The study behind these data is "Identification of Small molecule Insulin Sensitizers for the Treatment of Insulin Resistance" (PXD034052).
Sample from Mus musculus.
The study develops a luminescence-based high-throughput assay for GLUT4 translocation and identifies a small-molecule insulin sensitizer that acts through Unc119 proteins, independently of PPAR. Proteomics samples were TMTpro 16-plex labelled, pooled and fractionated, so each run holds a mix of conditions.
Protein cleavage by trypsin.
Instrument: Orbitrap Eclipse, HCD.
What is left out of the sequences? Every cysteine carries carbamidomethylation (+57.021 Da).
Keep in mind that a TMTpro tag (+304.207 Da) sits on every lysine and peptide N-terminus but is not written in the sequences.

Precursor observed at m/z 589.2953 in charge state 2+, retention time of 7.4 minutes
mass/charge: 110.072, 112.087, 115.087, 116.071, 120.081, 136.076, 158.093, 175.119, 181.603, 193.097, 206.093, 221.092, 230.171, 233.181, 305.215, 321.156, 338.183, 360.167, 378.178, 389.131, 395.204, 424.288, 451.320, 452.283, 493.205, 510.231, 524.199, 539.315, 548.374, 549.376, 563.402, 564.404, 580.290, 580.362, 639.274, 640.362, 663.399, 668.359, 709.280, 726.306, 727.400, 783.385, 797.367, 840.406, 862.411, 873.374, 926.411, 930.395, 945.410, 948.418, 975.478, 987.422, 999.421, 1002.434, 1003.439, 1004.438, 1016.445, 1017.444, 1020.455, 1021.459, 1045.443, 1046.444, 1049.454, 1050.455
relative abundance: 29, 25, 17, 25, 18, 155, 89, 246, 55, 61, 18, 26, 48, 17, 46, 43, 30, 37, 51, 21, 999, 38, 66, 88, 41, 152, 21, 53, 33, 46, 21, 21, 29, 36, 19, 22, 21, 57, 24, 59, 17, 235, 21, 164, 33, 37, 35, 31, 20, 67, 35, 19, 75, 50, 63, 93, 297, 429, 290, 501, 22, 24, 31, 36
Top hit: FSEDGYR
Confidence: near certain
Formula: C46[13C]7H77N11[15N]2O17
Bonds covered: 6 of 6
Protein: Frizzled-2 (Fzd2, Q9JIP6)
Position in protein: 315-321
Species: Mus musculus
Residues whose order the peaks leave open: none
Identified fragments: 112.09 immonium R-NH3, 120.08 immonium F, 136.08 immonium Y, 158.09 y1-NH3, 175.12 y1, 193.10 int(GY-CO), 221.09 int(GY), 305.22 tag ion, 321.16 y2-NH3, 338.18 y2, 378.18 y3-NH3, 389.13 int(SEDG), 395.20 y3, 424.29 a1, 452.28 b1, 493.21 y4-NH3, 510.23 y4, 539.32 b2, 580.29 prec-H2O++, 639.27 y5, 640.36 a3, 668.36 b3, 709.28 y6-NH3, 726.31 y6, 783.39 b4, 840.41 b5